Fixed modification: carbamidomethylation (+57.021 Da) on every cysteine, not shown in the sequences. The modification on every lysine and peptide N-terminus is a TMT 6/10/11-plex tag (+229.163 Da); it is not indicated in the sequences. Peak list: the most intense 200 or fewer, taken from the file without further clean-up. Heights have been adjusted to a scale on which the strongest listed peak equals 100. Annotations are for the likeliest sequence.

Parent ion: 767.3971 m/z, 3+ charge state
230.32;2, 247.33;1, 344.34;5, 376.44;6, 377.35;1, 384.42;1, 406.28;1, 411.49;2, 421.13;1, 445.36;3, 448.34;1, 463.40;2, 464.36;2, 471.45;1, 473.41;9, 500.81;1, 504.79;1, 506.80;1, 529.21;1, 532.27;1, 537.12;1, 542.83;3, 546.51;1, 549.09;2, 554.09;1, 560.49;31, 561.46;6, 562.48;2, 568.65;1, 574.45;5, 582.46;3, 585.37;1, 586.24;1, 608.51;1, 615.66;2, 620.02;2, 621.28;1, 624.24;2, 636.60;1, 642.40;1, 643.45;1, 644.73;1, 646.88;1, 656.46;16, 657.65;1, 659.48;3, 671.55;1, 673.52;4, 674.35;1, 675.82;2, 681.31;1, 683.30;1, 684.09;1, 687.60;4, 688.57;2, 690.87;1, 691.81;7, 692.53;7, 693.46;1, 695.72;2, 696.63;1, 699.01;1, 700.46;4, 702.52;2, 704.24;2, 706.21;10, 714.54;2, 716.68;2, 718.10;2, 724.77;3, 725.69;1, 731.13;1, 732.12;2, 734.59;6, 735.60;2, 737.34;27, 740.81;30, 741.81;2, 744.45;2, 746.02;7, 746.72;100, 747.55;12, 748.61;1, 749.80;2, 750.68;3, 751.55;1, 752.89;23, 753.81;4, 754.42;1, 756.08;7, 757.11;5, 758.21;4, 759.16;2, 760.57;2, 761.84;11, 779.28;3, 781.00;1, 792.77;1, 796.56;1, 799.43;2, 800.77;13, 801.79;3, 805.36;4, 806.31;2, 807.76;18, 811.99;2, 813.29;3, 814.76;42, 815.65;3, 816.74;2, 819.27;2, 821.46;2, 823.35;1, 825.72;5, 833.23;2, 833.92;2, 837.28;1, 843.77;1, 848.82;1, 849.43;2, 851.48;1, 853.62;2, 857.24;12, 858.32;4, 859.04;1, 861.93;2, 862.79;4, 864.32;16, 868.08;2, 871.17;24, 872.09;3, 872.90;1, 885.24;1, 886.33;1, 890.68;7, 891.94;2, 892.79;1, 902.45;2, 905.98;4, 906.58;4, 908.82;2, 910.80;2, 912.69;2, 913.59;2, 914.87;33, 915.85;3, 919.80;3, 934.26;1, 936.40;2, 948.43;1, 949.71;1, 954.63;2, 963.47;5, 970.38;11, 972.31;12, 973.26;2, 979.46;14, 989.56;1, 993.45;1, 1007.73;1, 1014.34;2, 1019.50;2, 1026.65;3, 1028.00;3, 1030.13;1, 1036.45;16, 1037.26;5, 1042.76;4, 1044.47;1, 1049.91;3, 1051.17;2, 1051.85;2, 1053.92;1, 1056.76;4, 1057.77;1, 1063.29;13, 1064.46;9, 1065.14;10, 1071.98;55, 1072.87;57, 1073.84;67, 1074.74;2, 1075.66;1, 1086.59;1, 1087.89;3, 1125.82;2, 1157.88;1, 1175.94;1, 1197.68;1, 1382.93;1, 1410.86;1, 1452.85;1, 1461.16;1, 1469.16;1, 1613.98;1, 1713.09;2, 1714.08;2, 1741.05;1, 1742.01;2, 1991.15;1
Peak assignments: none made
First choice: not identified

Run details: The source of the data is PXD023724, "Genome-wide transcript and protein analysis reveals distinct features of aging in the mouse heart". The sample analysed here came from Mus musculus. Experimental condition: strain: Diversity Outbred; material: heart; mixed in run: 10 mice of ages 6, 12 and 18 months, both sexes. Protease: trypsin. Which instrument and fragmentation? Orbitrap Fusion and CID. Fragment m/z values are accurate only to about 0.5.